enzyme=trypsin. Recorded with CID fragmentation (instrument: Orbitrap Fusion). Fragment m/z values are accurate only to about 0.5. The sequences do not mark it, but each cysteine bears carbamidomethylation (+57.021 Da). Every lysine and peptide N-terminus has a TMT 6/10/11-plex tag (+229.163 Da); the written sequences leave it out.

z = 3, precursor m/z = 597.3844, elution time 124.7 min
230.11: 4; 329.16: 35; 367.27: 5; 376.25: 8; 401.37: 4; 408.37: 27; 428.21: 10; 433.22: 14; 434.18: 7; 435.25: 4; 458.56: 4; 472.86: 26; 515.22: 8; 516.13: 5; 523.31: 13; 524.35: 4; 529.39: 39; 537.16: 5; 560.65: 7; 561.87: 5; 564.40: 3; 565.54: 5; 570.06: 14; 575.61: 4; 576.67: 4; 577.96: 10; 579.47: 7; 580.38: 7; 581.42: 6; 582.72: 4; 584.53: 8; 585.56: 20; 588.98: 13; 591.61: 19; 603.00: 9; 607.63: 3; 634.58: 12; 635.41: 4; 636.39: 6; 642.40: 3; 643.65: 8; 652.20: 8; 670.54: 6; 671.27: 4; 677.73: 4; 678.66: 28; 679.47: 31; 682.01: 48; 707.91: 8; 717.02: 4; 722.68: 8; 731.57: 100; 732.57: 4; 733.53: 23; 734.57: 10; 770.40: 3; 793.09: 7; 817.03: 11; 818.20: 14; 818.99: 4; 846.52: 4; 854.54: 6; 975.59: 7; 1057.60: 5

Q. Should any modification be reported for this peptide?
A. No, nothing to report.

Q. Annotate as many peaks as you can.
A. 367.27 y4^2, 376.25 y1, 408.37 b3^2, 472.86 b4^2, 523.31 y2, 524.35 y2 iso1, 529.39 b5^2, 577.96 b6^2, 591.61 p-18^3, 634.58 b7^2, 636.39 y3, 707.91 b8^2, 733.53 y4, 734.57 y4 iso1, 846.52 y5, 975.59 y6, 1057.60 b5

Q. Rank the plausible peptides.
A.
  KLDELPIFK 99%